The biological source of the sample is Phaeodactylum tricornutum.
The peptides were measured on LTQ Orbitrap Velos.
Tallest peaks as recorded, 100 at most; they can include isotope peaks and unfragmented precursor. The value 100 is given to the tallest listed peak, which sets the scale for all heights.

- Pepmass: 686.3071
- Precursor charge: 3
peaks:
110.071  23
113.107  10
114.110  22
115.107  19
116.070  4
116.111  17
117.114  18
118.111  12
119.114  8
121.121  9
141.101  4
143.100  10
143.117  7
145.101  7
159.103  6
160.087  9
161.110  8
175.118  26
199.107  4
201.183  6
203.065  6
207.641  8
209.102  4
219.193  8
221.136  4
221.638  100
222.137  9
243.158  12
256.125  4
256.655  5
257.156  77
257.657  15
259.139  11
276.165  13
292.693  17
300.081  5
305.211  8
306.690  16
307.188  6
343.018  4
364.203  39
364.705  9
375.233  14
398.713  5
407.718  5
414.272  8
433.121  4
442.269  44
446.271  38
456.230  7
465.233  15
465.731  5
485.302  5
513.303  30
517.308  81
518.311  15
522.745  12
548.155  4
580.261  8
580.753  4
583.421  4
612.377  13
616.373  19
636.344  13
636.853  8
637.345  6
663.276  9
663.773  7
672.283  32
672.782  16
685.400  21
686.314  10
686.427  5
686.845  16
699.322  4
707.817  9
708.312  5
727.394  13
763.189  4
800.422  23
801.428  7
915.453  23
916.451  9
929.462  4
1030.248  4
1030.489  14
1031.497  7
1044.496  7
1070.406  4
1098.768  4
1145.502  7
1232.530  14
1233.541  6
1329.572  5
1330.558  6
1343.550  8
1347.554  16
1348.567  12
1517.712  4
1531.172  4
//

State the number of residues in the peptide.
16 residues in total.

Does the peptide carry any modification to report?
Yes. Mods: an iTRAQ 8-plex tag on the N-terminus and phosphorylation on S10.

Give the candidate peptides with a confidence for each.
[iTRAQ8plex]-HAVDSDDDDS[Phospho]VAAVTR
Estimated confidence: 0.99

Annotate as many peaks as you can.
[(221.638, "b1^2"), (517.308, "y5"), (257.156, "b2^2"), (442.269, "b1"), (364.203, "b4^2"), (446.271, "y4"), (672.283, "b10-98^2"), (513.303, "b2"), (175.118, "y1"), (110.071, "imm(H)"), (800.422, "y8-98"), (915.453, "y9-98"), (114.110, "reporter"), (115.107, "reporter"), (616.373, "y6"), (117.114, "reporter"), (116.111, "reporter"), (306.690, "b3^2"), (672.782, "b10-98^2 iso1"), (1347.554, "y13-98"), (257.657, "b2^2 iso1"), (465.233, "b6^2"), (518.311, "y5 iso1"), (1232.530, "y12-98"), (1030.489, "y10-98"), (375.233, "y3"), (612.377, "b3"), (276.165, "y2"), (727.394, "b4"), (1348.567, "y13-98 iso1"), (118.111, "reporter"), (522.745, "b7^2"), (259.139, "y2-17"), (686.314, "prec^3"), (113.107, "reporter"), (121.121, "reporter"), (916.451, "y9-98 iso1"), (222.137, "b1^2 iso1"), (364.705, "b4^2 iso1"), (119.114, "reporter"), (1343.550, "b10-98"), (414.272, "a1"), (580.261, "b8^2"), (305.211, "tag ion"), (1145.502, "y11-98"), (1044.496, "b7"), (1031.497, "y10-98 iso1"), (456.230, "b6-18^2"), (801.428, "y8-98 iso1"), (1233.541, "y12-98 iso1"), (307.188, "b3^2 iso1"), (203.065, "DS internal"), (465.731, "b6^2 iso1"), (407.718, "b5^2"), (398.713, "b5-18^2"), (929.462, "b6"), (433.121, "DSDD internal")]

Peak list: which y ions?
y1, y2, y3, y4, y5 and y6.

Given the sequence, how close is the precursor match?
Calculated m/z: 686.3090; error: -2.8 ppm.

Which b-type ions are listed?
b1, b2, b3, b4, b5, b6, b7 and b8.